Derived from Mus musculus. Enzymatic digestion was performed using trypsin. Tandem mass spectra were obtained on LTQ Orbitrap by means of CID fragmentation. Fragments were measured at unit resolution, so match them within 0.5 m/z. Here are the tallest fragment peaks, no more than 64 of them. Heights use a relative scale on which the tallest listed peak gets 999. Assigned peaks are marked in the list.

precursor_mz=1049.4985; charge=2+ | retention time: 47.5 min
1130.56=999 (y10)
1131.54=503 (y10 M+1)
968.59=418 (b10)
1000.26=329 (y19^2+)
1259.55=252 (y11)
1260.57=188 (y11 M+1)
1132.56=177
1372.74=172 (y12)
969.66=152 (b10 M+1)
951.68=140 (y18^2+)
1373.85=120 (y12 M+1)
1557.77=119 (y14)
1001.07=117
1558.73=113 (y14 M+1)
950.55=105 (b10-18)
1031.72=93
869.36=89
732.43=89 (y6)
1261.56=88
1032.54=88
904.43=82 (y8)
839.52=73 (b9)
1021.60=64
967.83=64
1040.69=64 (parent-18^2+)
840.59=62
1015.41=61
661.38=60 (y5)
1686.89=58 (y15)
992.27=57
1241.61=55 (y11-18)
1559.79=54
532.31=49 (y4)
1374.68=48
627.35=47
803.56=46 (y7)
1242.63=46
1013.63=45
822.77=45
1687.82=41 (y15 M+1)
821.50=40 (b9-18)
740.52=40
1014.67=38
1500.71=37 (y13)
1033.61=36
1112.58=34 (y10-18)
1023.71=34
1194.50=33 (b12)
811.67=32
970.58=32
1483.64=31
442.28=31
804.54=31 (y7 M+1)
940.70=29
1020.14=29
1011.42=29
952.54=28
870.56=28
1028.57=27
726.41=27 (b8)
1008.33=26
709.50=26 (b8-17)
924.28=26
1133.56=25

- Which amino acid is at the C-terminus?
  Arginine (R).

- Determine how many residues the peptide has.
  Peptide length = 20 residues.

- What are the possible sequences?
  {"VPGSAEGQLEPETAAEEVER": "99%"}

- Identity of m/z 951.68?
  For m/z 951.68, the assignment is y18^2+: the last 18 residues (GSAEGQLEPETAAEEVER), charge 2+.

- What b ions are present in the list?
  b8, b9, b10 and b12.